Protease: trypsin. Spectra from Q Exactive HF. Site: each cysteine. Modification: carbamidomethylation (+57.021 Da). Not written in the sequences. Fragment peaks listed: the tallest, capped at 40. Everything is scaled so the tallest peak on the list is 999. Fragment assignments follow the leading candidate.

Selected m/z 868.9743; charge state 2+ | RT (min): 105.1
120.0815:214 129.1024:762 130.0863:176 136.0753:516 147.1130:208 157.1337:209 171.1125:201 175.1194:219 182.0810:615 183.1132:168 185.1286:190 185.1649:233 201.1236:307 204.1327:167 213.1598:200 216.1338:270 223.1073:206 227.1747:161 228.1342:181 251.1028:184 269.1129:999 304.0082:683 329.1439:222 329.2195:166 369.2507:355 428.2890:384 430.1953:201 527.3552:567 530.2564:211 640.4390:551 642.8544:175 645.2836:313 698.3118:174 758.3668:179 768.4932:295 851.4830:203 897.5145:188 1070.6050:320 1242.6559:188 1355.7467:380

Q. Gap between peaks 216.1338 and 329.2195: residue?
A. The residue mass of leucine or isoleucine (L/I) is 113.0841, which matches the gap of 113.0857.

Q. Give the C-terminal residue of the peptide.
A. It is tyrosine (Y).

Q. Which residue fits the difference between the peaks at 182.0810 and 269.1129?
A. Gap of 87.0319 observed, consistent with residue mass 87.0320 for serine (S).

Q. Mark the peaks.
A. 182.08 -> y1 +Y, 269.11 -> y2 +S, 216.13 -> b2 +SK, 329.22 -> b3 +L, 428.29 -> b4 +V, 527.36 -> b5 +V, 640.44 -> b6 +I, 768.49 -> b8 +GA, 1070.61 -> b12, 642.85 -> b14^2 +VD, 1355.75 -> b15 +A, 251.10 -> y2-18, 157.13 -> int. AL-28, 171.11 -> int. IG, 183.11 -> int. LS-18, 185.13 -> int. AL, 185.16 -> int. LV-28, 201.12 -> int. LS, 213.16 -> int. LV, 329.14 -> int. GGVD, 369.25 -> int. VVIG, 136.08 -> imm(Y)

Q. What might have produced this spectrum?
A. SKLVVIGASTGGVDALSY - 0.99

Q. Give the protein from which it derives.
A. protein-glutamate methylesterase (cheB, A0AAI8QH27), residues 24 to 41.

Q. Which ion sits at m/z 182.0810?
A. The peak at m/z 182.0810 belongs to y1, i.e. the last residue (Y), charge 1+.